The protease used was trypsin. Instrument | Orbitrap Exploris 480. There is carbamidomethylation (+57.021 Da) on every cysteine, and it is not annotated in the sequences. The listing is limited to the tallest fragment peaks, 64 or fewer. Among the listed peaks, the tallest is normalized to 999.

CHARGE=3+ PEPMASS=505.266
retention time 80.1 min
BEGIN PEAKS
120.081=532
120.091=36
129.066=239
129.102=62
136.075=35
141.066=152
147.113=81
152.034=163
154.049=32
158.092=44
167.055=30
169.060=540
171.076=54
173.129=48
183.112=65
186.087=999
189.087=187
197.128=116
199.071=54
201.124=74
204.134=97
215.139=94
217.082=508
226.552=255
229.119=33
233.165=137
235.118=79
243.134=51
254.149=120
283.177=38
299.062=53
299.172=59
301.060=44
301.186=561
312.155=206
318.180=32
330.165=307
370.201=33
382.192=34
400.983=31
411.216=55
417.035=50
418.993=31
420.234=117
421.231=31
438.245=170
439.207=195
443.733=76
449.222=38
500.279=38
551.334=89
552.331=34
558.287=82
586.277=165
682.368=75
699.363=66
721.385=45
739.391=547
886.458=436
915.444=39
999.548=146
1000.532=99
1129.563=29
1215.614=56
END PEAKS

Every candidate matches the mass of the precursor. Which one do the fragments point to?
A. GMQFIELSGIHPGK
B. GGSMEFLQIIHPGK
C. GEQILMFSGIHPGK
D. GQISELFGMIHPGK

D, peptide GQISELFGMIHPGK.

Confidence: very high
Fragment matches: 147.11 -> y1 | 204.13 -> y2 | 301.19 -> y3 | 438.25 -> y4 | 551.33 -> y5 | 682.37 -> y6 | 739.39 -> y7 | 370.20 -> y7(2+) | 886.46 -> y8 | 443.73 -> y8(2+) | 999.55 -> y9 | 500.28 -> y9(2+) | 1215.61 -> y11 | 186.09 -> b2 | 299.17 -> b3 | 129.10 -> y1-H2O | 283.18 -> y3-H2O | 420.23 -> y4-H2O | 169.06 -> b2-NH3 | 158.09 -> a2 | 173.13 -> internal IS-CO | 183.11 -> internal IS-H2O | 189.09 -> internal SE-CO | 199.07 -> internal SE-H2O | 201.12 -> internal IS | 215.14 -> internal EL-CO | 217.08 -> internal SE | 235.12 -> internal HP | 243.13 -> internal EL | 312.16 -> internal ISE-H2O | 318.18 -> internal LFG | 330.17 -> internal ISE | 382.19 -> internal MIH | 449.22 -> internal LFGM | 120.08 -> F immonium